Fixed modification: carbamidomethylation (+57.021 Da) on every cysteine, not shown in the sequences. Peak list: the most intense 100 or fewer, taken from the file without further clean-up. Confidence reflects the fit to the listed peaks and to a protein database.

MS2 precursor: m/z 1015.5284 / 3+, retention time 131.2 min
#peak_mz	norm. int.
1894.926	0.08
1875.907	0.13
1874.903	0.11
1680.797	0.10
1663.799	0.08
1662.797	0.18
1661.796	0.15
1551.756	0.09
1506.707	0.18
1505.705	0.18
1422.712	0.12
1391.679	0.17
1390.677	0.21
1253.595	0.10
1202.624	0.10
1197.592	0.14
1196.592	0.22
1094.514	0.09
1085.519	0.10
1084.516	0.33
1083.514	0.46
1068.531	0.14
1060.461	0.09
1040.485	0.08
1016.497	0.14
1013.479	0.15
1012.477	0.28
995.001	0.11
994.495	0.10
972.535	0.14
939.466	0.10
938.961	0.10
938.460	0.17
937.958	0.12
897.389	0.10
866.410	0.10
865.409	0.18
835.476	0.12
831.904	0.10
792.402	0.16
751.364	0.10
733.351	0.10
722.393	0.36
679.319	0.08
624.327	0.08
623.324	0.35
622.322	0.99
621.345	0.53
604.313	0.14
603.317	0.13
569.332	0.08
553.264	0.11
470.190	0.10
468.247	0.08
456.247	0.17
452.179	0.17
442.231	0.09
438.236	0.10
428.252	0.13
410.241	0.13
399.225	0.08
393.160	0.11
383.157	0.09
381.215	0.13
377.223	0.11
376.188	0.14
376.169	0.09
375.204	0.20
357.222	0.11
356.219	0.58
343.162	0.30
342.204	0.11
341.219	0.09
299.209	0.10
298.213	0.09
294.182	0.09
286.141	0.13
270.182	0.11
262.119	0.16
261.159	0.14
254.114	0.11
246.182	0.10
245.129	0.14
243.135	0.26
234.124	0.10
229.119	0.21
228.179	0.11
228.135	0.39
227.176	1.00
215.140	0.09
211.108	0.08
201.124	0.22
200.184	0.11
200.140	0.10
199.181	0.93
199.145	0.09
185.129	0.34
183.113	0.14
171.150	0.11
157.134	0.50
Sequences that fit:
#1 ILEVGGIDLFLGGVGVDGHIAFNEPGSSFK (0.99)
Explained intensity: 71%
Bonds covered: 17 of 29
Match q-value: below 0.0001
Order not fixed by the main ion series: V4-G6, I7-F10, G12-V14, G15-V16, G18-H19, P25-G26, F29-K30
Labelled peaks: 157.134 [int. IA-CO], 185.129 [int. IA], 199.181 [a2], 200.184 [a2 M+1], 201.124 [int. EV-CO], 211.108 [int. EV-H2O], 215.140 [int. LE-CO], 227.176 [b2], 228.135 [int. GGI], 228.179 [b2 M+1], 229.119 [int. EV], 234.124 [int. FN-CO], 243.135 [int. LE], 261.159 [int. LF], 262.119 [int. FN], 286.141 [int. EVG], 294.182 [y2], 342.204 [int. LEV], 343.162 [int. EVGG], 356.219 [b3], 357.222 [b3 M+1], 375.204 [int. FLGG], 376.188 [y7 2+], 381.215 [y3], 399.225 [int. LEVG], 468.247 [y4], 569.332 [b6], 604.313 [y6-H2O], 622.322 [y6], 623.324 [y6 M+1], 624.327 [y6 M+2], 733.351 [y7-H2O], 751.364 [y7], 865.409 [y8], 866.410 [y8 M+1], 937.958 [y19 2+], 938.460 [y19 2+ M+1], 938.961 [y19 2+ M+2], 939.466 [y19 2+ M+3], 972.535 [b20-H2O 2+], 994.495 [y20 2+], 995.001 [y20 2+ M+1], 1012.477 [y9], 1013.479 [y9 M+1], 1083.514 [y10], 1084.516 [y10 M+1], 1085.519 [y10 M+2], 1196.592 [y11], 1197.592 [y11 M+1], 1390.677 [y13], 1391.679 [y13 M+1], 1505.705 [y14], 1506.707 [y14 M+1], 1661.796 [y16], 1662.797 [y16 M+1], 1663.799 [y16 M+2], 1874.903 [y19], 1875.907 [y19 M+1]

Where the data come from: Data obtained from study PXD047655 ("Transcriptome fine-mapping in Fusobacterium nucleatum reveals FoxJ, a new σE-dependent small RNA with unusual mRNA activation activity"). Species of origin: Fusobacterium nucleatum subsp. nucleatum ATCC 23726. Peptides were produced with trypsin as the protease. The measurements used Orbitrap Fusion as the mass spectrometer and HCD for fragmentation.